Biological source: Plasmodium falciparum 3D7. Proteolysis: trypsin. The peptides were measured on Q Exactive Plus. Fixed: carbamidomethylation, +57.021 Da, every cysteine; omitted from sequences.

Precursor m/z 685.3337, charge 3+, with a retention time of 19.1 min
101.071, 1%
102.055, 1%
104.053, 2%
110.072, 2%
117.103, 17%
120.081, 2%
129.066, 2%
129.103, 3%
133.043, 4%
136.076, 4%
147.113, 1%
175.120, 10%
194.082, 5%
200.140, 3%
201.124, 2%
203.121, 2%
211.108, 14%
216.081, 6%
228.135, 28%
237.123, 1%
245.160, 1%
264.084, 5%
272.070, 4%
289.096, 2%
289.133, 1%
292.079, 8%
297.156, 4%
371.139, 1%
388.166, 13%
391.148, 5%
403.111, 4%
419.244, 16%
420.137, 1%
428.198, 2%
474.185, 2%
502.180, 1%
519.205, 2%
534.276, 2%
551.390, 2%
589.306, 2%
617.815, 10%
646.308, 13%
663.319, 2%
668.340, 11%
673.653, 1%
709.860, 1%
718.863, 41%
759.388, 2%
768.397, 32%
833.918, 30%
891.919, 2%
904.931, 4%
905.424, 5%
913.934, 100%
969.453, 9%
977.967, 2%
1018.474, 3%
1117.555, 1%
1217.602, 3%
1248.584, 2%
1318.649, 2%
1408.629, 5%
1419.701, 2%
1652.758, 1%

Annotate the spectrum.
y1 +R at 175.120 | y3 +IM at 419.244 | y4 +D at 534.276 | y5 +E at 663.319 | y10++ at 589.306 | y11++ +G at 617.815 | y12++ +T at 668.340 | y13++ +T at 718.863 | y14++ +V at 768.397 | y15++ +M at 833.918 | y16++ +C at 913.934 | y17++ +Q at 977.967 | b2 +VQ at 228.135 | b3 +C at 388.166 | b4 +M at 519.205 | y2-NH3 at 289.133 | y11-NH3 at 1217.602 | y12-NH3 at 1318.649 | y13-NH3 at 1419.701 | y13-H2O++ at 709.860 | y14-H2O++ at 759.388 | y16-H2O++ at 904.931 | y16-NH3++ at 905.424 | y17-NH3++ at 969.453 | b2-NH3 at 211.108 | b3-NH3 at 371.139 | b4-NH3 at 502.180 | a2 at 200.140 | internal-VT at 201.124 | internal-CM-CO at 264.084 | internal-QC at 289.096 | internal-CM at 292.079 | internal-CMV at 391.148 | internal-QCM at 420.137 | imm. Q at 101.071 | imm. E at 102.055 | imm. M at 104.053 | imm. C(cam) at 133.043

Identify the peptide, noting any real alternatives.
VQCMVTTGGTSLREDIMR (very strong)

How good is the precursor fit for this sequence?
Error +1.9 ppm vs. calculated m/z 685.3324.

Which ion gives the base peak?
It is y16++ at m/z 913.934: the last 16 residues (CMVTTGGTSLREDIMR), charge 2+.